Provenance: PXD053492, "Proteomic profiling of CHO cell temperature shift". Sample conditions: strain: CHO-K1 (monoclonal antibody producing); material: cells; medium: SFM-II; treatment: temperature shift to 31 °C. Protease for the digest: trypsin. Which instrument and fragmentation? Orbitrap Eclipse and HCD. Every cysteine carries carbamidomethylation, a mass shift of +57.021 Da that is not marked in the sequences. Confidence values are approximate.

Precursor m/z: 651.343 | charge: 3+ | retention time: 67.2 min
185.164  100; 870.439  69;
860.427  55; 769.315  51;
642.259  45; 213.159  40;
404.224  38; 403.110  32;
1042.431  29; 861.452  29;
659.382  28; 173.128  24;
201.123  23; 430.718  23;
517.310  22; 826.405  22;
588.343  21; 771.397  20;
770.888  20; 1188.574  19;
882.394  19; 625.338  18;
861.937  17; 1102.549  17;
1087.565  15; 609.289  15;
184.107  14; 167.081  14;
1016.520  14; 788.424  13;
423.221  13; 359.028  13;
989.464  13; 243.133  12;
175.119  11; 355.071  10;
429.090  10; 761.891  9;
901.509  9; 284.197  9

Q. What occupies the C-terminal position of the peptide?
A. Arginine [R].

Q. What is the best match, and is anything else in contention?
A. VIAQGTGHTADLEAALGTAR 0.99

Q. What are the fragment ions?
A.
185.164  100 a2; 870.439  69 y18++;
860.427  55 unknown; 769.315  51 unknown;
642.259  45 unknown; 213.159  40 b2;
404.224  38 y4; 403.110  32 unknown;
1042.431  29 unknown; 861.452  29 unknown;
659.382  28 y7; 173.128  24 unknown;
201.123  23 unknown; 430.718  23 unknown;
517.310  22 y5; 826.405  22 y17-NH3++;
588.343  21 y6; 771.397  20 y8-NH3;
770.888  20 y16++; 1188.574  19 unknown;
882.394  19 unknown; 625.338  18 unknown;
861.937  17 unknown; 1102.549  17 unknown;
1087.565  15 y11; 609.289  15 unknown;
184.107  14 unknown; 167.081  14 unknown;
1016.520  14 unknown; 788.424  13 y8;
423.221  13 unknown; 359.028  13 unknown;
989.464  13 unknown; 243.133  12 LE internal;
175.119  11 y1; 355.071  10 unknown;
429.090  10 unknown; 761.891  9 unknown;
901.509  9 y9; 284.197  9 b3
Looks chimeric with: QMCICADFEK, 2+, precursor 651.27. Ions: y3 423.221, y5 609.289, y6 769.315, y8 1042.431